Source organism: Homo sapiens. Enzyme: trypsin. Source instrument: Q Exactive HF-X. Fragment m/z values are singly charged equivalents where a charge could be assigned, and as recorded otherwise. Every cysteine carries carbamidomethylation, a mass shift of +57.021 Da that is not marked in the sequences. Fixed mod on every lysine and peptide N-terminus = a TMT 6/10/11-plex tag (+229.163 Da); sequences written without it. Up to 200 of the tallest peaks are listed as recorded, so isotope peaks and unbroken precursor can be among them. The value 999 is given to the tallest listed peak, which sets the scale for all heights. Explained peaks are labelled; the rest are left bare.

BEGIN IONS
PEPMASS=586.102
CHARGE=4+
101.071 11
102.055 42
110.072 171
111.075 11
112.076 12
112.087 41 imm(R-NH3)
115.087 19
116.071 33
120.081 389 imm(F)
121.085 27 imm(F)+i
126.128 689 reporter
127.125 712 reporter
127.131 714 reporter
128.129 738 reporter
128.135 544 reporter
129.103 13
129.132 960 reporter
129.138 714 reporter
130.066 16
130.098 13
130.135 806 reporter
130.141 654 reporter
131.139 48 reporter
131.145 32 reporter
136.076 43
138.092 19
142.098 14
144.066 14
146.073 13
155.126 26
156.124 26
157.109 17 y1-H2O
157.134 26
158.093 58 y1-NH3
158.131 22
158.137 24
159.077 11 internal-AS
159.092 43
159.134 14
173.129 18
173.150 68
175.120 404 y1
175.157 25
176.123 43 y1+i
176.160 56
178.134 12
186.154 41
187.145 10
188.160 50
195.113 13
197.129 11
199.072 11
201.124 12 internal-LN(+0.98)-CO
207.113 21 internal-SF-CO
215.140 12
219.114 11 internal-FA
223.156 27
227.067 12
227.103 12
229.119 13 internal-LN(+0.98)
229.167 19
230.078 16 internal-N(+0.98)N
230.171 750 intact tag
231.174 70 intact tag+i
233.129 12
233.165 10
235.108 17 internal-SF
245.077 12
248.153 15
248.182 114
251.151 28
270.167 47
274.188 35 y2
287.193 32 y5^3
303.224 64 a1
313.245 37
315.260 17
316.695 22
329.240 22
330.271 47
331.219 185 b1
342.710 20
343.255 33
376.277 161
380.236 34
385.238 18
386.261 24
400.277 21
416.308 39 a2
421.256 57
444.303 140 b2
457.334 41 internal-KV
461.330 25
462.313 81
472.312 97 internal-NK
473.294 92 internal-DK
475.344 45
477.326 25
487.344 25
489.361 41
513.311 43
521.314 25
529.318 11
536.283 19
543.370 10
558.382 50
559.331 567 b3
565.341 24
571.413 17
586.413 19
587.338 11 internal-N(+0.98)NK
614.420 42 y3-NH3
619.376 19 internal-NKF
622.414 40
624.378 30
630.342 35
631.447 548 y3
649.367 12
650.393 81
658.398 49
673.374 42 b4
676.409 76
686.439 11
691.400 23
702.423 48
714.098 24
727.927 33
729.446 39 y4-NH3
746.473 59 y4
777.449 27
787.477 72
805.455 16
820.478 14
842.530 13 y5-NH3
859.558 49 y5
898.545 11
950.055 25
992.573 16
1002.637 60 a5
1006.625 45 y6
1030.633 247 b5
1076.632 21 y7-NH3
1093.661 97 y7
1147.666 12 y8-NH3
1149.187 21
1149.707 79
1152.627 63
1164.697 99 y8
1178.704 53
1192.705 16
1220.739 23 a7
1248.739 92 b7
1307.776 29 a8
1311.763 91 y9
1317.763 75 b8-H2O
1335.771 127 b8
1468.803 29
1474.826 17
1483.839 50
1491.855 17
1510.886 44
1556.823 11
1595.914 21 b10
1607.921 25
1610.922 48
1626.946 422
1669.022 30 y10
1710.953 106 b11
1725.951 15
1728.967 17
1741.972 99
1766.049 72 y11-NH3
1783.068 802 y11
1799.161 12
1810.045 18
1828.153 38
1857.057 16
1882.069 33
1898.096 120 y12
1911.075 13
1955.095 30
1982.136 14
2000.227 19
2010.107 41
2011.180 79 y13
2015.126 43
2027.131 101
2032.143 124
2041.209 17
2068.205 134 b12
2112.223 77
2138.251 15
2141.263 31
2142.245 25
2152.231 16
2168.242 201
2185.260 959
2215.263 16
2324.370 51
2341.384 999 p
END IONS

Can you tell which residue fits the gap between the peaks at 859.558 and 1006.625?
Gap 147.067: phenylalanine (F), residue mass 147.068.

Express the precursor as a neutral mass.
The m/z less the proton mass (1.00728), all multiplied by 4, is 2340.379 Da.

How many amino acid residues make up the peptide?
14 amino acid residues.

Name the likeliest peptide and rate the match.
TLN(+0.98)NKFASFIDKVR [near certain]

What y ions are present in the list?
y1, y2, y3, y4, y5, y6, y7, y8, y9, y10, y11, y12 and y13.

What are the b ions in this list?
b1, b2, b3, b4, b5, b7, b8, b10, b11 and b12.

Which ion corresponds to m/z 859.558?
The ion observed at m/z 859.558 is y5. It represents the last 5 residues (IDKVR), charge 1+.

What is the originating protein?
Keratin, type II cytoskeletal 75 (KRT75, O95678), residues 155 to 168; number of other genes with the same peptide: 11.